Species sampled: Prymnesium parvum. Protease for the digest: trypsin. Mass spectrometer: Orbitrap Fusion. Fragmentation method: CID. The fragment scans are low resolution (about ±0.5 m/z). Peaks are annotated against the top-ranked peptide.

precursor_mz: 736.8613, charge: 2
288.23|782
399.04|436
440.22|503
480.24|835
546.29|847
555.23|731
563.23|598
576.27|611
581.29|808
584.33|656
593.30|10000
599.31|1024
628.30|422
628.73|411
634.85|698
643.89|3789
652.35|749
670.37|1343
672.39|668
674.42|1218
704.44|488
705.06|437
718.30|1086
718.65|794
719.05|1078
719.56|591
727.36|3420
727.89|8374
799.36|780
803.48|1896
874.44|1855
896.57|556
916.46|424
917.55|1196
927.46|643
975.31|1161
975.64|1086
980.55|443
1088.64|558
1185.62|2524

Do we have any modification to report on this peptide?
No, none.

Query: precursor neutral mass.
Mass (neutral) 1471.708 Da, computed as (m/z − 1.00728) × 2.

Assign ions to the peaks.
[(546.29, "y4"), (674.42, "y5 +Q"), (803.48, "y6 +E"), (874.44, "y7 +A"), (975.31, "y8 +T"), (1088.64, "y9 +L"), (1185.62, "y10 +P"), (593.30, "y10++"), (643.89, "y11++ +T"), (599.31, "b6"), (670.37, "b7 +A"), (799.36, "b8 +E"), (927.46, "b9 +Q"), (584.33, "y10-H2O++"), (634.85, "y11-H2O++"), (480.24, "b5-H2O"), (581.29, "b6-H2O"), (652.35, "b7-H2O"), (727.89, "p-H2O++")]

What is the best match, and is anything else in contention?
- GETPLTAEQEELR (high, 99%)

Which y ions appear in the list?
y4, y5, y6, y7, y8, y9, y10 and y11.